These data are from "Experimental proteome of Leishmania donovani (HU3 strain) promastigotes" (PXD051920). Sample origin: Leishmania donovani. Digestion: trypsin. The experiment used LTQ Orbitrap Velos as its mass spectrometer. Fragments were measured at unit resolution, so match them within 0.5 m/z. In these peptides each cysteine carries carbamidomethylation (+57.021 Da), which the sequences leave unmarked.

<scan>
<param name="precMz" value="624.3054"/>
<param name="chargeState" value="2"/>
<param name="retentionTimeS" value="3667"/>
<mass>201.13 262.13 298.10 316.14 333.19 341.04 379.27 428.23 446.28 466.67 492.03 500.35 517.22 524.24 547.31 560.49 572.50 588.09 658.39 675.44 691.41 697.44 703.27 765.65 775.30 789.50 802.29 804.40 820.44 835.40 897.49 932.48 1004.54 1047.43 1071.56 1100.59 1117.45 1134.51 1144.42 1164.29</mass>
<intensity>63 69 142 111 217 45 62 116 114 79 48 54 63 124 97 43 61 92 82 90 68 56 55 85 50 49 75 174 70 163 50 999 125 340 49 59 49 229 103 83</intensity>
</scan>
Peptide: ISDPCQTIADK - very high
Modifications: only the fixed ones
Calculated mass: 1246.5864 Da
Explained intensity: 68%
Bonds covered: 9 of 10
Neutral mass: 1246.596 Da
Assignments:
- 201.13: b2+
- 262.13: y2+
- 298.10: b3-H2O+
- 316.14: b3+
- 333.19: y3+
- 428.23: y4-H2O+
- 446.28: y4+
- 466.67: y8++
- 524.24: y9++
- 547.31: y5+
- 658.39: y6-NH3+
- 675.44: y6+
- 802.29: b7+
- 835.40: y7+
- 897.49: b8-H2O+
- 932.48: y8+
- 1047.43: y9+
- 1117.45: y10-NH3+
- 1134.51: y10+